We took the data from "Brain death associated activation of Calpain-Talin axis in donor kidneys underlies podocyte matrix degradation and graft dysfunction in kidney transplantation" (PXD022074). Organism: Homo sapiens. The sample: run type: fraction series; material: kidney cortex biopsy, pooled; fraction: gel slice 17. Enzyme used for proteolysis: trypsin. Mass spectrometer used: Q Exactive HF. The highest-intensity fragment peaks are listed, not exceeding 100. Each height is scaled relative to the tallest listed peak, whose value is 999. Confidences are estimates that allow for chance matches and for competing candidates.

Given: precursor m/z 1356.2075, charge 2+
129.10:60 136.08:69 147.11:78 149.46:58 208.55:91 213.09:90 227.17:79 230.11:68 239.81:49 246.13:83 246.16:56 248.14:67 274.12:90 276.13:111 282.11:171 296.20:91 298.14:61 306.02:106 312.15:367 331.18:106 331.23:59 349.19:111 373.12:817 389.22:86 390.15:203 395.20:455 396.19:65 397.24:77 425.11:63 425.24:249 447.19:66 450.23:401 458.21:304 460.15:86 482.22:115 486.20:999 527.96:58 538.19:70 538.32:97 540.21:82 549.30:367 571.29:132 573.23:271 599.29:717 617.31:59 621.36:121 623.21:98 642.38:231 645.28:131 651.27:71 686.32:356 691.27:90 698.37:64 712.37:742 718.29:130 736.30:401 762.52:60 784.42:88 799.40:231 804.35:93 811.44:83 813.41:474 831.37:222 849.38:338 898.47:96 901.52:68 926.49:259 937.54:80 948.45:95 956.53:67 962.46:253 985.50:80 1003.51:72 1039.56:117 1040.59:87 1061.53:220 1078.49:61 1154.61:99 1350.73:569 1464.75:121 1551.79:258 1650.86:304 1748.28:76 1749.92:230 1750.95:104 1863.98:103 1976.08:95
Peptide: YSPDC[+57.0215]IIIVVSNPVDILTYVTW[+15.9949]K (90%)
Modified residues: carbamidomethylation on C5 and oxidation on W22; Elemental formula: C126H195N27O37S; Monoisotopic mass: 2710.3928 Da; Mass error: +2.8 ppm; Matched intensity: 60%; Backbone bonds with an ion: 16 of 22; From protein: L-lactate dehydrogenase B chain (LDHB, P07195); Location: 128-150; Protein's organism: Homo sapiens
Peaks accounted for:
ion	m/z
int PDC[+57.0215]I	486.20
int PDC[+57.0215]	373.12
y5	712.37
int PDC[+57.0215]II	599.29
y11	1350.73
y6	813.41
y3	450.23
b6	736.30
int PVD	312.15
y4	549.30
b7	849.38
y14	1650.86
y7	926.49
y13	1551.79
b8	962.46
int PVDI	425.24
y15	1749.92
b7-18	831.37
b9	1061.53
b6-18	718.29
y12	1464.75
y2	349.19
y2-18	331.18
y9	1154.61
b5	623.21
int PVDIL	538.32
y17	1976.08
int SPDC[+57.0215]	460.15
y1	147.11
imm. Y	136.08
y1-18	129.10